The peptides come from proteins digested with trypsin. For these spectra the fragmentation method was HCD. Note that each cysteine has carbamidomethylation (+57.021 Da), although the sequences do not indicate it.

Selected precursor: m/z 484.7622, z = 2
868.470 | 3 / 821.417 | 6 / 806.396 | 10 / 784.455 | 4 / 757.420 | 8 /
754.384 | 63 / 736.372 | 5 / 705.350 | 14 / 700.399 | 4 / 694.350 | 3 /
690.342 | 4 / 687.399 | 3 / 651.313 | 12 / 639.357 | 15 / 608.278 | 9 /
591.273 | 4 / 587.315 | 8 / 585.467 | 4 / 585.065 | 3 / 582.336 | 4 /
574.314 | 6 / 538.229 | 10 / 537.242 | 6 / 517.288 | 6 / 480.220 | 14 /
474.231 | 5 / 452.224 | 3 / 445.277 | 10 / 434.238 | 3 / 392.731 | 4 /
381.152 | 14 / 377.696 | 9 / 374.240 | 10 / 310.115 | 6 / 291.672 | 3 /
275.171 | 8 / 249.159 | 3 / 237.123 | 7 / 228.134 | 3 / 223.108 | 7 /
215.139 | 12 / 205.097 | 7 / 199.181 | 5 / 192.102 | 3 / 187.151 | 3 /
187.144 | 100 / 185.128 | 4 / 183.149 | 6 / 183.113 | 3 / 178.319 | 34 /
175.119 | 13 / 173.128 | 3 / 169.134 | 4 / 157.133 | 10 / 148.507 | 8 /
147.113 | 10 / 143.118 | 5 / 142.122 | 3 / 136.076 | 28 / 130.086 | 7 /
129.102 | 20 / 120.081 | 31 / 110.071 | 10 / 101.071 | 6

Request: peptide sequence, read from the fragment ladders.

The 2+ precursor at m/z 484.7622 corresponds to a neutral mass of 967.510 Da.

y ladder from the C-terminus, baseline water + proton = 19.018:
y1 147.113: +128.095 = K
y? 275.171: +128.058 = a mass that would fit Q, or A + G
y? 374.240: +99.069 = V
y? 445.277: +71.037 = A
y? 582.336: +137.059 = H
y? 639.357: +57.021 = G
y? 754.384: +115.027 = D
The last y ion falls 214.13 short of MH+, which corresponds to a mass that would fit L/I + T

From a start of one proton (1.007), the b ions read from the N-terminal end:
b2 215.139: +214.132 = a mass that would fit L/I + T
b? 694.350: +479.211 = an open gap
The gap from the last b ion to the whole peptide (MH+, less water) is 256.16, which corresponds to a mass that would fit K + Q

From these steps alone: [214.132 Da]DGHAV[128.058 Da]K.

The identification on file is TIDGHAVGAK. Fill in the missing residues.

214.132 Da is TI, whose residues add up to 214.132.
128.058 Da is GA, whose residues add up to 128.059.
Whole peptide: calculated 967.509 Da, measured 967.510.

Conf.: firm, 99%
Annotation: 110.071: imm. H, 129.102: y1-18, 130.086: y1-17, 147.113: y1, 187.144: a2, 215.139: b2, 228.134: AVG internal, 275.171: y3, 291.672: y6^2, 310.115: DGH internal, 374.240: y4, 377.696: y8^2, 381.152: DGHA internal, 434.238: y9^2, 445.277: y5, 582.336: y6, 639.357: y7, 694.350: b7, 736.372: y8-18, 754.384: y8